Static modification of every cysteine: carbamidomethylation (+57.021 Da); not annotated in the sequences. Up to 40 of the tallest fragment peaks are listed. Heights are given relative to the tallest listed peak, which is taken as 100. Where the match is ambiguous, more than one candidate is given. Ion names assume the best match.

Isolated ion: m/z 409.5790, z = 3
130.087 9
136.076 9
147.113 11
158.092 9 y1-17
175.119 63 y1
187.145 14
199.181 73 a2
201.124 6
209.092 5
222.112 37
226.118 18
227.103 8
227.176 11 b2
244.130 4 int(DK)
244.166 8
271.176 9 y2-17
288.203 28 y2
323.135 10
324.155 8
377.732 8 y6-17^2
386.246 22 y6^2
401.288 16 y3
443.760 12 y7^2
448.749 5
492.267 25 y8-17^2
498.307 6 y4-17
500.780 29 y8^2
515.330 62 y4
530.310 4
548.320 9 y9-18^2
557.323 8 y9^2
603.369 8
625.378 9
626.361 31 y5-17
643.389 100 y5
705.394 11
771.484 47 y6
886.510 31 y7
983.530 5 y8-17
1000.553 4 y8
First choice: IINDKQNLLR (secure, 99%)
Calculated monoisotopic mass: 1225.7143 Da
Mass error: +0.7 ppm
Intensity explained: 77%
Organism: Cajanus cajan
Order not fixed by the main ion series: none

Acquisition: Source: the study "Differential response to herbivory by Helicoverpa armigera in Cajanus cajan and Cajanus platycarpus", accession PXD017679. Organism(s): Cajanus cajan. Recorded for this sample: material: leaf. Cleavage enzyme: trypsin. Instrument for these spectra: Q Exactive HF.